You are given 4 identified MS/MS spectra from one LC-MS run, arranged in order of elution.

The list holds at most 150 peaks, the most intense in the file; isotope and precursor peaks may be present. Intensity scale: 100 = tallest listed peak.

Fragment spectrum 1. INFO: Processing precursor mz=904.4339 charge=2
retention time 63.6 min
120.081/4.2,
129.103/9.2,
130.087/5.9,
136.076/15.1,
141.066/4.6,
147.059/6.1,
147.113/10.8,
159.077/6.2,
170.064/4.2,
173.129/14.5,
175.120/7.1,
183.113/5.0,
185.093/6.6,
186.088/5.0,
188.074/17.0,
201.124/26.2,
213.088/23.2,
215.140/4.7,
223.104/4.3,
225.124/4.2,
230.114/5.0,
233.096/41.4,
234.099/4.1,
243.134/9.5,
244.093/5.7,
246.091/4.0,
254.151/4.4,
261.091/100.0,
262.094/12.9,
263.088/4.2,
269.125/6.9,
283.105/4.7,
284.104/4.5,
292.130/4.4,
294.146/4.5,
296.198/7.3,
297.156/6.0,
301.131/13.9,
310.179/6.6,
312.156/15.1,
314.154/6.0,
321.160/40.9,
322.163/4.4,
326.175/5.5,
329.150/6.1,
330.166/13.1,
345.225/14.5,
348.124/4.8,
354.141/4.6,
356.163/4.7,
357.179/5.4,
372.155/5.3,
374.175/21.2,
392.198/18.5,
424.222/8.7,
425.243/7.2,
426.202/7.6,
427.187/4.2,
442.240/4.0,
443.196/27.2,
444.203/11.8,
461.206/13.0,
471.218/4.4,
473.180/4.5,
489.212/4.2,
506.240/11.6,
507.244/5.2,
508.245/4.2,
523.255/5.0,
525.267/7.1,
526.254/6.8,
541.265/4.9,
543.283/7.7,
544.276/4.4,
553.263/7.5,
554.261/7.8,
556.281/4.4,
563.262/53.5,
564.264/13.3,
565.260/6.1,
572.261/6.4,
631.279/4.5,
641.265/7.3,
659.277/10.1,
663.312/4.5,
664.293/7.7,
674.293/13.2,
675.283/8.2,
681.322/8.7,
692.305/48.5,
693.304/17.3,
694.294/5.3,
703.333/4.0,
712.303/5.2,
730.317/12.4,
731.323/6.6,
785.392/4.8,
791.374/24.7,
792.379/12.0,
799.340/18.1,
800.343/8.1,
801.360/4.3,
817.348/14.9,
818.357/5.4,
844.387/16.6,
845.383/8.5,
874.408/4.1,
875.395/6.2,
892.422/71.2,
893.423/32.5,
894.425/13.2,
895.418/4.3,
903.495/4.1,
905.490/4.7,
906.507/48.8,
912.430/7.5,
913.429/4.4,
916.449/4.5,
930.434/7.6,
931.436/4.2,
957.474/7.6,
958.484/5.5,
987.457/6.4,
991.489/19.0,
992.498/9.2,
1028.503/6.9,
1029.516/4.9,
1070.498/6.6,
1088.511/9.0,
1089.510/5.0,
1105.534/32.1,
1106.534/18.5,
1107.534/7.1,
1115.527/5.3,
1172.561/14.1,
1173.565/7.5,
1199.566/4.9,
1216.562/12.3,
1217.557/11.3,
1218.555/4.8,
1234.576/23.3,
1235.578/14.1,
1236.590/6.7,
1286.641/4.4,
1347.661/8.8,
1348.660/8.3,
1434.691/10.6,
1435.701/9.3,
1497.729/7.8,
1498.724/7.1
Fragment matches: y1+ (147.113), y2+ (321.160), y3+ (392.198), y4+ (506.240), y5+ (563.262), y6+ (692.305), y7+ (791.374), y8+ (892.422), y9+ (991.489), y10+ (1105.534), y11+ (1234.576), y12+ (1347.661), y13+ (1434.691), b2+ (261.091), b3+ (374.175), b4+ (461.206), b6+ (703.333), b8+ (916.449), y1-H2O+ (129.103), y1-NH3+ (130.087), y4-NH3+ (489.212), y6-H2O+ (674.293), y6-NH3+ (675.283), y8-H2O+ (874.408), y8-NH3+ (875.395), y10-NH3+ (1088.511), y11-H2O+ (1216.562), b3-H2O+ (356.163), b4-H2O+ (443.196), b5-H2O+ (556.281), a2+ (233.096), int LS-CO (173.129), int LS-H2O (183.113), int NA (186.088), int LS (201.124), int EL-CO (215.140), int EL-H2O (225.124), int EL (243.134), int EN (244.093), int AC[+71.0371] (246.091), int ELS-H2O (312.156), int ELS (330.166), int LEN (357.179), int EGNA (372.155), a2+ M+1 (234.099), b2+ M+1 (262.094), y2+ M+1 (322.163), b4-H2O+ M+1 (444.203), y4+ M+1 (507.244), y5+ M+1 (564.264), y6+ M+1 (693.304), y7+ M+1 (792.379), y8+ M+1 (893.423), y8+ M+2 (894.425), y9+ M+1 (992.498), y10-NH3+ M+1 (1089.510), y10+ M+1 (1106.534), y10+ M+2 (1107.534), y11-H2O+ M+1 (1217.557), y11-H2O+ M+2 (1218.555), y11+ M+1 (1235.578), y11+ M+2 (1236.590), y12+ M+1 (1348.660), y13+ M+1 (1435.701)
Putative IDs:
- MELSLENVTVEGNAC[+71.0371]K (0.90)

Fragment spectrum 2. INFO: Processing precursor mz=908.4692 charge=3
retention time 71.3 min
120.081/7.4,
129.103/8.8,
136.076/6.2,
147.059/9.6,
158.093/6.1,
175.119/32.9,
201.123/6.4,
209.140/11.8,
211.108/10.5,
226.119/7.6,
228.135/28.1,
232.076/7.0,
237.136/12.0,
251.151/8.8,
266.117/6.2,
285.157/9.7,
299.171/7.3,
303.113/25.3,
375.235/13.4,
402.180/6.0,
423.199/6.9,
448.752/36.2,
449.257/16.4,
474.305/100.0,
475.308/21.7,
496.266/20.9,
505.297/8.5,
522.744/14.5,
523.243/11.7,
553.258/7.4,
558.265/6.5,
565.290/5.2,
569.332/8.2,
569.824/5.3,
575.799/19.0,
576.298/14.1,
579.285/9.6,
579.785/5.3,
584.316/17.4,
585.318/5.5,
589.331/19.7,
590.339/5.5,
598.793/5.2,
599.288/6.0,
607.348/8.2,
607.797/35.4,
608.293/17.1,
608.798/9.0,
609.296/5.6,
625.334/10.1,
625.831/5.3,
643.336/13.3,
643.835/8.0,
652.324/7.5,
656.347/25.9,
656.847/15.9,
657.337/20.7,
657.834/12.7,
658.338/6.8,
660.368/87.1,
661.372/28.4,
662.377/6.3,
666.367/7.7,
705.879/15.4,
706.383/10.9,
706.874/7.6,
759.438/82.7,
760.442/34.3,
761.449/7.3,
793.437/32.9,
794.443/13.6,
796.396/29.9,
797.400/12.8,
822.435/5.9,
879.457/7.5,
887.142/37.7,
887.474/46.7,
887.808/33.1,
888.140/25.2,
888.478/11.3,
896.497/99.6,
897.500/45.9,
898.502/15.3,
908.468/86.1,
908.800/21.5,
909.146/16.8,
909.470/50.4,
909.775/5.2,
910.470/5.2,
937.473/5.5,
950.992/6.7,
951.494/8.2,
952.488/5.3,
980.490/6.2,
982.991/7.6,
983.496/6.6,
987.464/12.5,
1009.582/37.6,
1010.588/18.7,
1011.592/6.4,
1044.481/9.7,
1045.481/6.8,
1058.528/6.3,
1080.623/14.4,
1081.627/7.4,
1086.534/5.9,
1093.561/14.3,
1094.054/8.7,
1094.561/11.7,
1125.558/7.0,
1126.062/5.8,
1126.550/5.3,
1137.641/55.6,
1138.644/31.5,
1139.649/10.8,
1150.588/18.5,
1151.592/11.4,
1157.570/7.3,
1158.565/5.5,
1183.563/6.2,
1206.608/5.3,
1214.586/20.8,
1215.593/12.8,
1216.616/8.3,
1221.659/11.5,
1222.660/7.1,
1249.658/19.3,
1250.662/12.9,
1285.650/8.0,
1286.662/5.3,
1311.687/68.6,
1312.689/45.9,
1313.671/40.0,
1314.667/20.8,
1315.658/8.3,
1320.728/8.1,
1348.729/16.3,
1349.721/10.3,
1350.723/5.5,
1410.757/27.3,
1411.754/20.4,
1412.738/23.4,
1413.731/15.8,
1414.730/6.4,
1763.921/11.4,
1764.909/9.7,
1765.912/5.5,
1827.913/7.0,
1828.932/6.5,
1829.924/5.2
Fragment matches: y1+ (175.119), y3+ (375.235), y4+ (474.305), y5+ (589.331), y6+ (660.368), y7+ (759.438), y8+ (896.497), y8++ (448.752), y9+ (1009.582), y9++ (505.297), y10+ (1080.623), y11+ (1137.641), y12+ (1311.687), y12++ (656.347), y13+ (1410.757), y13++ (705.879), b2+ (228.135), b3+ (299.171), b5+ (584.316), b7+ (796.396), b9+ (1044.481), b9++ (522.744), b10+ (1157.570), b10++ (579.285), b11+ (1214.586), b11++ (607.797), b12++ (657.337), b17+ (1827.913), b18++ (982.991), b21++ (1125.558), y1-NH3+ (158.093), b2-NH3+ (211.108), b10-CH4SO+ (1093.561), b11-CH4SO+ (1150.588), b11-H2O++ (598.793), b11-NH3++ (599.288), b12-CH4SO+ (1249.658), b13-CH4SO+ (1348.729), b17-CH4SO+ (1763.921), precursor-CH4SO+++ (887.142), precursor+++ (908.468), int SL (201.123), int HV-CO (209.140), int C[+71.0371]G (232.076), int HV (237.136), int LH (251.151), int C[+71.0371]GA (303.113), int VC[+71.0371]GA (402.180), int HVAD (423.199), y8++ M+1 (449.257), y4+ M+1 (475.308), b9++ M+1 (523.243), b10++ M+1 (579.785), b5+ M+1 (585.318), y5+ M+1 (590.339), b11++ M+1 (608.293), b11++ M+2 (608.798), b11++ M+3 (609.296), y12++ M+1 (656.847), b12++ M+1 (657.834), b12++ M+2 (658.338), y6+ M+1 (661.372), y6+ M+2 (662.377), y13++ M+1 (706.383), y7+ M+1 (760.442), y7+ M+2 (761.449), b7+ M+1 (797.400), precursor-CH4SO+++ M+1 (887.474), precursor-CH4SO+++ M+2 (887.808), precursor-CH4SO+++ M+3 (888.140), y8+ M+1 (897.500), y8+ M+2 (898.502), precursor+++ M+1 (908.800), b18++ M+1 (983.496), y9+ M+1 (1010.588), y9+ M+2 (1011.592), b9+ M+1 (1045.481), y10+ M+1 (1081.627), b10-CH4SO+ M+1 (1094.561), b21++ M+1 (1126.062), y11+ M+1 (1138.644), y11+ M+2 (1139.649), b11-CH4SO+ M+1 (1151.592), b10+ M+1 (1158.565), b11+ M+1 (1215.593), b12-CH4SO+ M+1 (1250.662), y12+ M+1 (1312.689), b13-CH4SO+ M+1 (1349.721), b13-CH4SO+ M+2 (1350.723), y13+ M+1 (1411.754), b17-CH4SO+ M+1 (1764.909), b17-CH4SO+ M+2 (1765.912)
Putative IDs:
- VQAERPDTM[+15.9949]LGVVC[+71.0371]GALHVADVSLR (0.90)

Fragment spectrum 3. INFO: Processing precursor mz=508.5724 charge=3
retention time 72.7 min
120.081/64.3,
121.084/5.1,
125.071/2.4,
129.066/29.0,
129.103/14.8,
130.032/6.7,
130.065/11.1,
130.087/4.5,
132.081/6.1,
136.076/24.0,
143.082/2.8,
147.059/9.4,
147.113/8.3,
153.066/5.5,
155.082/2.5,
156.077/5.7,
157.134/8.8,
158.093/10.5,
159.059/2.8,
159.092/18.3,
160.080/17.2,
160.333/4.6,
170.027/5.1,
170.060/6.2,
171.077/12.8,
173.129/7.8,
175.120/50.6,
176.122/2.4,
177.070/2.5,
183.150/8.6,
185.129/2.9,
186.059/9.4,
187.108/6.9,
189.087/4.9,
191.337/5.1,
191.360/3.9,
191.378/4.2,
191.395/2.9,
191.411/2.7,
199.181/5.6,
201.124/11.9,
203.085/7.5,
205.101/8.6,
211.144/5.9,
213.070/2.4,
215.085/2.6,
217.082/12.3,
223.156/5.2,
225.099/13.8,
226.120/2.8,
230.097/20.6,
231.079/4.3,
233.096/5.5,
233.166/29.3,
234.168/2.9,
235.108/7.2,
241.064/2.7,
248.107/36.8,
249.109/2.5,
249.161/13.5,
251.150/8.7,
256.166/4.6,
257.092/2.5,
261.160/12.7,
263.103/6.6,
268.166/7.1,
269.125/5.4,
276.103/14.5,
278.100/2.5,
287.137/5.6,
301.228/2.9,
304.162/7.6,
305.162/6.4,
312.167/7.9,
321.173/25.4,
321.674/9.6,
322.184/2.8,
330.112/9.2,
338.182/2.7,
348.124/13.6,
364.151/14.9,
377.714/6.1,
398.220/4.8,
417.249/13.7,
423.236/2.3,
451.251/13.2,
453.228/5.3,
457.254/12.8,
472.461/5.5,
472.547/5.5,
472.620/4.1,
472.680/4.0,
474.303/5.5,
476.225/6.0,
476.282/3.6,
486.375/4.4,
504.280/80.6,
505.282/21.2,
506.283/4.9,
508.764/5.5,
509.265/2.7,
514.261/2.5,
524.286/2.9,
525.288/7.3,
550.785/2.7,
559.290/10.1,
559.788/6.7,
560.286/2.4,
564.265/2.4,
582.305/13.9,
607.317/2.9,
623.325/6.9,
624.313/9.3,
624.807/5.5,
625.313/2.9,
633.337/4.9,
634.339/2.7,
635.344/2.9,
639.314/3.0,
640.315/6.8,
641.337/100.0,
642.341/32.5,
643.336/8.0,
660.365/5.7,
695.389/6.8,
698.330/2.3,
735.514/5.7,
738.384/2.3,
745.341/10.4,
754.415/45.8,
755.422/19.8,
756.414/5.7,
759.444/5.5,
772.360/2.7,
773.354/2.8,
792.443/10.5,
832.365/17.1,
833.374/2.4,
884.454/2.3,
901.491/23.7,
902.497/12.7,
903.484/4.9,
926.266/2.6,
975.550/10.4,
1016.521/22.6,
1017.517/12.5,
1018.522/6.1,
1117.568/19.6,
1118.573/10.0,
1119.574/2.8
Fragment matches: y1+ (175.120), y2+ (304.162), y3+ (417.249), y4+ (504.280), y5+ (641.337), y5++ (321.173), y6+ (754.415), y6++ (377.714), y7+ (901.491), y7++ (451.251), y8+ (1016.521), y9+ (1117.568), y9++ (559.290), b2+ (276.103), y1-NH3+ (158.093), y2-NH3+ (287.137), y5-H2O+ (623.325), y5-NH3+ (624.313), y5-H2O++ (312.167), a2+ (248.107), int SL-CO (173.129), int TD-CO (189.087), int SL (201.124), int MT-CO (205.101), int MT-H2O (215.085), int TD (217.082), int LH-CO (223.156), int HS (225.099), int MT (233.096), int FL-CO (233.166), int DF-CO (235.108), int LH (251.150), int FL (261.160), int DF (263.103), int MTD-H2O (330.112), int LHS (338.182), int MTD (348.124), int TDF (364.151), int FLH (398.220), immonium F (120.081), immonium F M+1 (121.084), y1+ M+1 (176.122), int FL-CO M+1 (234.168), a2+ M+1 (249.109), y5++ M+1 (321.674), y4+ M+1 (505.282), y4+ M+2 (506.283), y9++ M+1 (559.788), y9++ M+2 (560.286), y5-NH3+ M+1 (625.313), y5+ M+1 (642.341), y6+ M+1 (755.422), y7+ M+1 (902.497), y8+ M+1 (1017.517), y8+ M+2 (1018.522), y9+ M+1 (1118.573), y9+ M+2 (1119.574)
Putative IDs:
- TC[+71.0371]MTDFLHSLER (0.90)

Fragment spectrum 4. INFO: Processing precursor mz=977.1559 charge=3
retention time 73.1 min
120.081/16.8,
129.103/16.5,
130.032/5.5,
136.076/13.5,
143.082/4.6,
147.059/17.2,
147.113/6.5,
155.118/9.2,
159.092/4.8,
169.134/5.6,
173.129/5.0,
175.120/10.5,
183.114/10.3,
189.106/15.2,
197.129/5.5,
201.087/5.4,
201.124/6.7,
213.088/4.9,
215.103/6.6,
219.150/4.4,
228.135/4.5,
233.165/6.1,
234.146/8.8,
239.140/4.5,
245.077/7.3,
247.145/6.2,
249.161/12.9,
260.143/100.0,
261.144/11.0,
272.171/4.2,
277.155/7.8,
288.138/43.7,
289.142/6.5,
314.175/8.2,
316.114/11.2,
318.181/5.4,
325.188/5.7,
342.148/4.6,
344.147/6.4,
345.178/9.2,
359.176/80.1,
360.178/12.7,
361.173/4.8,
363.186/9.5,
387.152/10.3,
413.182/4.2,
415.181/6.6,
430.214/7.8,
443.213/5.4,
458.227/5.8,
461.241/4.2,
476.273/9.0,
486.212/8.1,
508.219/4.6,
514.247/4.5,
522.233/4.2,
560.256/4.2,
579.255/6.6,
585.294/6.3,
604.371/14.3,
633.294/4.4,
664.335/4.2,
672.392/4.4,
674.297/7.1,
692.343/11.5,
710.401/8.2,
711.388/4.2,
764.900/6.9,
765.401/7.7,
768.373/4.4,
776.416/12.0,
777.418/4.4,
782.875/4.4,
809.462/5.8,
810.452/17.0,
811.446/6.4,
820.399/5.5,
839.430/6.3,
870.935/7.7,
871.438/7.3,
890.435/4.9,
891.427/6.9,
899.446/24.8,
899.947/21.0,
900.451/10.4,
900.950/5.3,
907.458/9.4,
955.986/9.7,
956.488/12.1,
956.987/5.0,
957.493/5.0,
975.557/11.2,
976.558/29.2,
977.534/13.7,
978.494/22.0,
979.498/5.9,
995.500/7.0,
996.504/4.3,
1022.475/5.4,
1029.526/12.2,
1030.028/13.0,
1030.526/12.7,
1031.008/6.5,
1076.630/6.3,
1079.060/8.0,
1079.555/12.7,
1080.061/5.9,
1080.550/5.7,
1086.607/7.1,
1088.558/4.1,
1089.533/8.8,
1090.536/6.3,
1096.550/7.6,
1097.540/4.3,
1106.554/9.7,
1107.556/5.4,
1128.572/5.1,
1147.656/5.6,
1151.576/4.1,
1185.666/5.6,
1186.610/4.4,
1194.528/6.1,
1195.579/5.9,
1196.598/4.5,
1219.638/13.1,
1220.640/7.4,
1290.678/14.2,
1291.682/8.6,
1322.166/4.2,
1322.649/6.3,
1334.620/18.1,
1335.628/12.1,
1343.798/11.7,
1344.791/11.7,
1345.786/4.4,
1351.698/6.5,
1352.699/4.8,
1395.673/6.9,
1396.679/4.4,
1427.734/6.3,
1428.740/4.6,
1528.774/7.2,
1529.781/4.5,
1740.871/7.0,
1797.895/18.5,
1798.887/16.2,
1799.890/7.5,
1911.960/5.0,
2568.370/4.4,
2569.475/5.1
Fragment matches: y1+ (147.113), y2+ (234.146), y3+ (363.186), y4+ (476.273), y5+ (604.371), y7+ (776.416), y8+ (907.458), y10+ (1106.554), y11+ (1219.638), y12+ (1290.678), y13+ (1427.734), y14+ (1528.774), y14++ (764.900), y16+ (1740.871), y16++ (870.935), y17+ (1797.895), y17++ (899.446), y18++ (955.986), y19++ (1029.526), y20++ (1079.060), b2+ (288.138), b3+ (359.176), b4+ (430.214), b15++ (820.399), y1-H2O+ (129.103), y3-H2O+ (345.178), y8-NH3+ (890.435), y10-NH3+ (1089.533), a1+ (147.059), a2+ (260.143), int AA (143.082), int AE (201.087), int PD (213.088), int DV (215.103), int VF-CO (219.150), int ED (245.077), int VF (247.145), int DVV (314.175), int AED (316.114), int FIG (318.181), int EDV (344.147), int AAED (387.152), int AEDV (415.181), int EDVV (443.213), int DVVF (461.241), int PDTHA (522.233), immonium F (120.081), a2+ M+1 (261.144), b2+ M+1 (289.142), b3+ M+1 (360.178), y14++ M+1 (765.401), y7+ M+1 (777.418), y16++ M+1 (871.438), y17++ M+1 (899.947), y17++ M+2 (900.451), y17++ M+3 (900.950), y18++ M+1 (956.488), y18++ M+2 (956.987), y18++ M+3 (957.493), y19++ M+1 (1030.028), y19++ M+2 (1030.526), y20++ M+1 (1079.555), y20++ M+2 (1080.061), y10-NH3+ M+1 (1090.536), y10+ M+1 (1107.556), y11+ M+1 (1220.640), y12+ M+1 (1291.682), y13+ M+1 (1428.740), y14+ M+1 (1529.781), y17+ M+1 (1798.887), y17+ M+2 (1799.890)
Putative IDs:
- C[+71.0371]LAAEDVVFIGPDTHAIQAMGDKIESK (0.90)

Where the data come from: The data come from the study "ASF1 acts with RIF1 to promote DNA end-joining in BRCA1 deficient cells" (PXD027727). The sample was obtained from Homo sapiens. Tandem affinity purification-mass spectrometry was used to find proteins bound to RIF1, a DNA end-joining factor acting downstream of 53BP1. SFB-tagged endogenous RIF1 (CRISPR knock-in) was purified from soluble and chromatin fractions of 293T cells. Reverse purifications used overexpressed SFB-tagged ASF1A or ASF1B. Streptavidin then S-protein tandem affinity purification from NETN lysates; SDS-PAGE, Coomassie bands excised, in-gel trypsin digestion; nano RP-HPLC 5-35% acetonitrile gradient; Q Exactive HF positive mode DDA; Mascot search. The sample: strain: HEK293T; material: cells; genotype: SFB tag knock-in at endogenous RIF1 N-terminus; treatment: bait: SFB-RIF1; extract: soluble fraction, tandem affinity purification. Proteins were proteolysed with trypsin. Instrument: Q Exactive HF (fragmentation by HCD).